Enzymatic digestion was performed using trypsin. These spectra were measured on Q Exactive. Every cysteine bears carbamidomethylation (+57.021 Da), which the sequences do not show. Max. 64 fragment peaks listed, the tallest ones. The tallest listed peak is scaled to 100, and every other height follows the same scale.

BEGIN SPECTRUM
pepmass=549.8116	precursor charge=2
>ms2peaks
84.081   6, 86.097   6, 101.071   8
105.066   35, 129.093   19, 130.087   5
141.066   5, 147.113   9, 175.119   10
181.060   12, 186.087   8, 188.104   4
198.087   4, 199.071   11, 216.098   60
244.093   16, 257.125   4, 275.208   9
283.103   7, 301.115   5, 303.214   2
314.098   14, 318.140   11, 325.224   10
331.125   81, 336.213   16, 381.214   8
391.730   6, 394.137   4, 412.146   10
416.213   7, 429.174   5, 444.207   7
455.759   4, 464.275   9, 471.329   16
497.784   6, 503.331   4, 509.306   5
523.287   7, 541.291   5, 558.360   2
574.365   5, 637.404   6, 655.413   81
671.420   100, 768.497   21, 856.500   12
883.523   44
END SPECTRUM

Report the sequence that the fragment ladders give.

From precursor m/z 549.8116 and charge 2+, the neutral mass comes to 1097.609 Da.

The y series goes from the C-terminus, and its starting value is water plus a proton (19.018):
y1 147.113: +128.095 = K
y2 275.208: +128.095 = K
y4 471.329: +196.121 = possibly P + V (order not shown)
y5 558.360: +87.031 = S
y6 655.413: +97.053 = P
y7 768.497: +113.084 = L/I
y8 883.523: +115.026 = D
From: last y ion; to: whole peptide (MH+); difference: 215.09 = possibly N + T, or Q + S (order not shown)

b ions in order from the N-terminus, measured from a proton (1.007):
b2 216.098: +215.091 = possibly N + T, or Q + S (order not shown)
b3 331.125: +115.027 = D
b4 444.207: +113.082 = L/I

Together the steps give [215.091 Da]DLPS[196.121 Da]KK, with each open stretch written as its mass. I and L are not distinguished.

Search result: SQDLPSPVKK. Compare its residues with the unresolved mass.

- SQ: calculated 215.091, observed 215.091
- PV: calculated 196.121, observed 196.121
Its calculated mass is 1097.608 Da, and the precursor gives 1097.609.

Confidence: secure, 99%
Ion assignments:
84.081: Imm-K-17
86.097: Imm-L/I
101.071: Imm-Q
130.087: y1-17
147.113: y1
188.104: a2
198.087: b2-18
199.071: b2-17
216.098: b2
244.093: int. QD
275.208: y2
314.098: b3-17
325.224: int. PVK
331.125: b3
381.214: int. PSPV
416.213: a4
444.207: b4
471.329: y4
497.784: y9-17^2
509.306: int. PSPVK
558.360: y5
637.404: y6-18
655.413: y6
768.497: y7
883.523: y8